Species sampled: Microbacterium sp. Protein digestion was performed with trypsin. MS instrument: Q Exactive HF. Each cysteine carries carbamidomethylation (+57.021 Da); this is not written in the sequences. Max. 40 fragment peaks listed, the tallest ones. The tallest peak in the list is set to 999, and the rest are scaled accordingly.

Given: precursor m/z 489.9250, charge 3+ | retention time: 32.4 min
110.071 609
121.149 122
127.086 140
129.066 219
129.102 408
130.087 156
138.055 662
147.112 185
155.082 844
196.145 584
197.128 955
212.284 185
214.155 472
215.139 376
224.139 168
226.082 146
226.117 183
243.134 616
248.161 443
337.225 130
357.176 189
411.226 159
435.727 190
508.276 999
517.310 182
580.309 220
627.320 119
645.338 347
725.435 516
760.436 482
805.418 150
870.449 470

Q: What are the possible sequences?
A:
1) QILENPQHPYTK	90%

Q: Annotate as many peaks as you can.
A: 508.28 [y4], 243.13 [internal-LE], 110.07 [H immonium], 214.16 [a2], 870.45 [y7], 248.16 [y2], 129.10 [y1-H2O], 215.14 [internal-LE-CO], 645.34 [y5], 580.31 [b5-H2O], 435.73 [y7^2], 357.18 [internal-LEN], 147.11 [y1], 224.14 [b2-H2O], 411.23 [y3], 130.09 [y1-NH3], 805.42 [b7-H2O], 337.23 [b3-H2O], 627.32 [y5-H2O]

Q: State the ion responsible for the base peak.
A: m/z 508.276 is assigned as y4, that is, the last 4 residues (PYTK), charge 1+.